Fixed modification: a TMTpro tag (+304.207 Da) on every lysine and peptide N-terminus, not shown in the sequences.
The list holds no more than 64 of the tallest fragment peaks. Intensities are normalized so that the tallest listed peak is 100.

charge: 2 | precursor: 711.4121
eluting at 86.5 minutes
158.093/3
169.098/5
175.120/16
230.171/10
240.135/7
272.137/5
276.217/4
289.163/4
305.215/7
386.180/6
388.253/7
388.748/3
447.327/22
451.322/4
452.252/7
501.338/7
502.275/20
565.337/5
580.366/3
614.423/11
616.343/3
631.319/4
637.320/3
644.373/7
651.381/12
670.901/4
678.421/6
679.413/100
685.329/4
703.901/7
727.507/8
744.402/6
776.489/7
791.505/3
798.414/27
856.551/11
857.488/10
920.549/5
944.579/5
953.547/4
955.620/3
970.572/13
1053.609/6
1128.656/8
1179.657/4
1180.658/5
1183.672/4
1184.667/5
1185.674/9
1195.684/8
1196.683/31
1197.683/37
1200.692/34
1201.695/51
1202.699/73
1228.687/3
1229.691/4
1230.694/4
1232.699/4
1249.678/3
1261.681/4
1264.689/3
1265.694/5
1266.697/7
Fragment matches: y1 +R (175.120), y2 +N (289.163), y4 +VN (502.275), y5 +E (631.319), y6 +L (744.402), y7 +L (857.488), y8 +I (970.572), b1 +M[Oxidation] (452.252), b2 +I (565.337), b3 +L (678.421), b4 +L (791.505), b5 +E (920.549), y1-NH3 (158.093), y2-NH3 (272.137), y3-NH3 (386.180), y8-NH3 (953.547), b2-CH4SO (501.338), b3-CH4SO (614.423), b4-CH4SO (727.507), b5-CH4SO (856.551), b6-CH4SO (955.620), b8-H2O (1229.691), prec-CH4SO²⁺ (679.413), tag ion (305.215), b8-H2O+i (1230.694)
Best hit: M[Oxidation]ILLEVNNR
Confidence: 99%
Also possible: none in contention
Modifications: oxidation on M1
Molecular formula: C55[13C]7H109N15[15N]2O18S
Calculated monoisotopic mass: 1420.8033 Da
Error: +4.5 ppm
Bonds covered: 7 of 8
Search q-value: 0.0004
Species: Mus musculus
Measured neutral mass: 1420.810 Da
Residues the ladder does not order: V6-N7

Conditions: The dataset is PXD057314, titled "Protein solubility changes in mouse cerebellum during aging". Source species: Mus musculus. Tissue fractions separated on short gels, in-gel trypsin digestion, TMT 18-plex labelling, pooling, basic pH RP offline fractionation, then nano C18 RP LC-MS/MS (90 min) on Orbitrap Exploris 480 in data-dependent HCD mode. Conditions of this sample: run type: fraction series; material: cerebellum; fraction: 20. Cleaved with trypsin. Fragmentation by HCD; spectra measured on Orbitrap Exploris 480.